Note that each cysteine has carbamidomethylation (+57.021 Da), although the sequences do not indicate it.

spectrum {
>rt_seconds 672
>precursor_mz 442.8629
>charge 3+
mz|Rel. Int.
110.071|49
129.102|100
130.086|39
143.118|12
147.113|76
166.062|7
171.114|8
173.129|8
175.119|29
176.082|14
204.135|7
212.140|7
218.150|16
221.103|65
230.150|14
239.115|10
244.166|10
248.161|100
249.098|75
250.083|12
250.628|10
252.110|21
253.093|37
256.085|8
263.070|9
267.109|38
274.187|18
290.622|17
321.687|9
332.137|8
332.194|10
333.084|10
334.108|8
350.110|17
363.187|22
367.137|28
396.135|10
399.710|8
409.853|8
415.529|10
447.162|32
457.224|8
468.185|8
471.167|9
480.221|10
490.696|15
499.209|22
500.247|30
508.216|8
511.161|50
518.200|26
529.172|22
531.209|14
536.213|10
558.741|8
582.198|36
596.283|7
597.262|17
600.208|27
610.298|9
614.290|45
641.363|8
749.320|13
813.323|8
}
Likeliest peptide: EHM(+15.99)DAINHDTK
Conf.: 99%
PTMs: oxidation on M3 | Molecular formula: C53H83N17O21S | Calculated mass: 1325.5670 Da | Mass error: -0.1 ppm | Share of listed intensity explained: 68% | Source protein: Structural maintenance of chromosomes protein 3 (SMC3, Q9UQE7) | Protein positions: 910-920 | Species: Homo sapiens
Peak labels: y2 248.161; y1-H2O 129.102; y1 147.113; b2-H2O 249.098; b4-H2O 511.161; immonium H 110.071; y5 614.290; y1-NH3 130.086; b2 267.109; int(HD) 253.093; b5-H2O 582.198; y4 500.247; int(NHD) 367.137; b5 600.208; y3 363.187; b4 529.172; int(NH) 252.110; y5-NH3 597.262; b9-H2O++ 531.209; y2-H2O 230.150; b5-CH4SO 536.213; b3-H2O 396.135; y4++ 250.628; int(INHD) 480.221; a2 239.115; int(M(+15.99)D) 263.070; int(HM(+15.99)DA) 471.167; int(NHDT) 468.185; b4-H2O++ 256.085; int(M(+15.99)DA) 334.108; y7++ 399.710; y8++ 457.224; y5-H2O 596.283

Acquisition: Sample source (organism): Homo sapiens. Experimental condition: clinical group: histologically normal; time: adult; material: natural killer cells; extract: SDS-PAGE gel protein fractionation; method: gel fractionation, LTQ Orbitrap Elite; fraction: 06. Protease: trypsin. The fragmentation method was HCD.